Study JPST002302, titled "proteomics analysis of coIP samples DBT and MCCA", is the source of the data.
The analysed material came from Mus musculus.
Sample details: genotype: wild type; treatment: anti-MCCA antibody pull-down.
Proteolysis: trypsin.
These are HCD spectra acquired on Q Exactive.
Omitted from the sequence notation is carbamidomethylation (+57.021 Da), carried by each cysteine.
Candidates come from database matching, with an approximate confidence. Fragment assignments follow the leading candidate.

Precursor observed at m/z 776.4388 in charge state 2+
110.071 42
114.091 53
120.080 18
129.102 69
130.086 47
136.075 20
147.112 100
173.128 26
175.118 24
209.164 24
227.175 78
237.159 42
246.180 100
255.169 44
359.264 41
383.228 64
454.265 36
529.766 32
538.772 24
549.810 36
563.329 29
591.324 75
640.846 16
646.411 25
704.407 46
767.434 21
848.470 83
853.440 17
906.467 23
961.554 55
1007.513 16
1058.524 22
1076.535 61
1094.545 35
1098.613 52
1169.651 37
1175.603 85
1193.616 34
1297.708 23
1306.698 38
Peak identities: y1 +K (147.112) | y2 +V (246.180) | y3 +I (359.264) | y6 +TSV (646.411) | y8 +SD (848.470) | y9 +I (961.554) | y10 +H (1098.613) | y10(2+) (549.810) | y11 +A (1169.651) | y12 +Q (1297.708) | b2 +[Acetyl]-VL (255.169) | b3 +Q (383.228) | b4 +A (454.265) | b5 +H (591.324) | b6 +I (704.407) | b8 +SD (906.467) | b9 +T (1007.513) | b10 +S (1094.545) | b11 +V (1193.616) | b12 +I (1306.698) | y1-H2O (129.102) | y1-NH3 (130.086) | y12-NH3(2+) (640.846) | b2-H2O (237.159) | b10-H2O (1076.535) | b10-H2O(2+) (538.772) | b11-H2O (1175.603) | a1 (114.091) | a2 (227.175) | a5 (563.329) | precursor-H2O(2+) (767.434) | Imm-H (110.071)
Best match: [Acetyl]-VLQAHISDTSVIVK
ID confidence: 90%
Mods: acetylation on the N-terminus
Theoretical neutral mass: 1550.8668 Da
Precursor mass error: -2.4 ppm
Intensity explained: 89%
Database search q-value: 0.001
Protein: Keratin, type II cuticular Hb5 (Krt85, Q9Z2T6)
Location: 266-279
Taxon: Mus musculus